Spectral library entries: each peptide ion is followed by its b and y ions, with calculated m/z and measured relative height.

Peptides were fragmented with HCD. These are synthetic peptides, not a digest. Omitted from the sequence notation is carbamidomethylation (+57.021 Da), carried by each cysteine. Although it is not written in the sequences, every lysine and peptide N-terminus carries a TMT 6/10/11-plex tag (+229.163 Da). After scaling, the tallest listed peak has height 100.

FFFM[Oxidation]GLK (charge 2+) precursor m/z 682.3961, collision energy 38
987.553 / 5 [y(6)],
875.432 / 2 [b(5)],
840.485 / 4 [y(5)],
818.411 / 3 [b(4)],
693.417 / 5 [y(4)],
671.375 / 35 [b(3)],
546.381 / 50 [y(3)],
524.307 / 66 [b(2)],
489.360 / 12 [y(2)],
377.239 / 100 [b(1)],
376.276 / 61 [y(1)]

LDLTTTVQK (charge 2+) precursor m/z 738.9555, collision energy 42
1134.657 / 4 [y(8)],
1101.635 / 3 [b(8)],
1019.630 / 5 [y(7)],
973.577 / 5 [b(7)],
906.546 / 7 [y(6)],
874.508 / 13 [b(6)],
805.498 / 8 [y(5)],
773.461 / 12 [b(5)],
704.450 / 12 [y(4)],
672.413 / 19 [b(4)],
603.403 / 13 [y(3)],
571.365 / 20 [b(3)],
504.334 / 28 [y(2)],
458.281 / 100 [b(2)],
376.276 / 37 [y(1)],
343.254 / 22 [b(1)]

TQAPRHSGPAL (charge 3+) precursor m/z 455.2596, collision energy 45
1064.580 / 1 [b(8)],
834.458 / 2 [y(8)],
783.467 / 15 [b(5)],
627.366 / 8 [b(4)],
581.320 / 6 [b(9)^2+],
532.794 / 68 [b(8)^2+],
530.314 / 93 [b(3)],
504.283 / 51 [b(7)^2+],
460.767 / 45 [b(6)^2+],
459.276 / 86 [b(2)],
453.251 / 4 [y(9)^2+],
392.237 / 100 [b(5)^2+],
331.218 / 32 [b(1)],
300.192 / 4 [y(3)],
203.139 / 4 [y(2)],
132.102 / 35 [y(1)]

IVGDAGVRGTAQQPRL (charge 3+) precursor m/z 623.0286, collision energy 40
870.479 / 30 [y(8)],
790.441 / 5 [b(14)^2+],
762.916 / 13 [y(15)^2+],
742.430 / 44 [b(6)],
741.915 / 13 [b(13)^2+],
713.381 / 8 [y(14)^2+],
712.410 / 10 [y(6)],
685.408 / 9 [b(5)],
684.871 / 2 [y(13)^2+],
677.886 / 22 [b(12)^2+],
641.373 / 5 [y(5)],
627.357 / 92 [y(12)^2+],
614.371 / 100 [b(4)],
613.856 / 14 [b(11)^2+],
591.839 / 3 [y(11)^2+],
578.338 / 5 [b(10)^2+],
513.794 / 2 [y(9)^2+],
513.314 / 6 [y(4)],
499.344 / 4 [b(3)],
499.303 / 4 [b(8)^2+],
442.323 / 13 [b(2)],
385.256 / 14 [y(3)],
343.254 / 30 [b(1)],
288.203 / 1 [y(2)]

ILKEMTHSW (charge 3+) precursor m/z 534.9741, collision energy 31
1174.727 / 5 [b(6)],
699.913 / 4 [b(8)^2+],
656.397 / 26 [b(7)^2+],
587.867 / 100 [b(6)^2+],
537.343 / 32 [b(5)^2+],
471.823 / 26 [b(4)^2+],
429.188 / 5 [y(3)],
407.302 / 6 [b(3)^2+],
343.254 / 4 [b(1)],
292.129 / 41 [y(2)],
205.097 / 20 [y(1)]

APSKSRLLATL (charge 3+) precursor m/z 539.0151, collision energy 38
742.472 / 7 [b(10)^2+],
691.948 / 10 [b(9)^2+],
657.919 / 100 [y(10)^2+],
656.429 / 10 [b(8)^2+],
599.887 / 3 [b(7)^2+],
543.345 / 7 [b(6)^2+],
465.295 / 7 [b(5)^2+],
421.779 / 30 [b(4)^2+],
301.207 / 53 [b(1)],
233.150 / 33 [y(2)],
132.102 / 13 [y(1)]

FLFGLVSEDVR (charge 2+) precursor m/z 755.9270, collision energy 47
1021.531 / 1 [y(9)],
906.565 / 1 [b(6)],
874.463 / 1 [y(8)],
807.497 / 6 [b(5)],
694.413 / 17 [b(4)],
637.391 / 6 [b(3)],
605.289 / 1 [y(5)],
490.323 / 15 [b(2)],
389.214 / 3 [y(3)],
377.239 / 38 [b(1)],
274.187 / 100 [y(2)],
175.119 / 45 [y(1)]

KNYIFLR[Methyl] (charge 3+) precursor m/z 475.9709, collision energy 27
839.477 / 12 [y(6)],
725.434 / 7 [y(5)],
619.389 / 96 [b(6)^2+],
562.847 / 100 [b(5)^2+],
562.371 / 27 [y(4)],
489.313 / 66 [b(4)^2+],
449.287 / 17 [y(3)],
432.771 / 44 [b(3)^2+],
351.239 / 29 [b(2)^2+],
302.219 / 5 [y(2)],
294.218 / 30 [b(1)^2+],
189.135 / 77 [y(1)]

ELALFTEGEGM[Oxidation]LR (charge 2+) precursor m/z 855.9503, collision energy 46
1219.641 / 1 [b(9)],
1090.598 / 2 [b(8)],
1033.577 / 2 [b(7)],
904.534 / 4 [b(6)],
803.486 / 12 [b(5)],
656.418 / 41 [b(4)],
543.334 / 77 [b(3)],
472.297 / 60 [b(2)],
359.213 / 100 [b(1)],
288.203 / 19 [y(2)],
175.119 / 49 [y(1)]

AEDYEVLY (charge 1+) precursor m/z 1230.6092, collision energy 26
1049.535 / 99 [b(7)],
936.451 / 100 [b(6)],
837.383 / 69 [b(5)],
708.340 / 16 [b(4)],
545.277 / 37 [b(3)],
430.250 / 8 [b(2)],
301.207 / 4 [b(1)]

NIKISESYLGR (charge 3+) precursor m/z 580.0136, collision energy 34
924.479 / 11 [y(8)],
811.394 / 23 [y(7)],
782.461 / 31 [b(10)^2+],
753.950 / 17 [b(9)^2+],
697.914 / 100 [y(10)^2+],
697.408 / 59 [b(8)^2+],
641.372 / 23 [y(9)^2+],
615.877 / 76 [b(7)^2+],
595.320 / 46 [y(5)],
572.361 / 74 [b(6)^2+],
507.839 / 21 [b(5)^2+],
464.323 / 47 [b(4)^2+],
457.297 / 20 [b(2)],
407.781 / 51 [b(3)^2+],
345.224 / 9 [y(3)],
344.213 / 41 [b(1)],
232.140 / 13 [y(2)],
175.119 / 82 [y(1)]

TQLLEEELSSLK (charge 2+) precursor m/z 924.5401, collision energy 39
1517.862 / 6 [y(11)],
1389.804 / 15 [y(10)],
1359.720 / 5 [b(10)],
1276.720 / 24 [y(9)],
1272.688 / 15 [b(9)],
1185.656 / 24 [b(8)],
1163.636 / 28 [y(8)],
1072.572 / 53 [b(7)],
1034.593 / 30 [y(7)],
943.530 / 42 [b(6)],
905.551 / 24 [y(6)],
814.487 / 47 [b(5)],
776.508 / 30 [y(5)],
685.445 / 61 [b(4)],
663.424 / 54 [y(4)],
576.392 / 37 [y(3)],
572.361 / 83 [b(3)],
489.360 / 32 [y(2)],
459.276 / 100 [b(2)],
376.276 / 90 [y(1)],
331.218 / 54 [b(1)]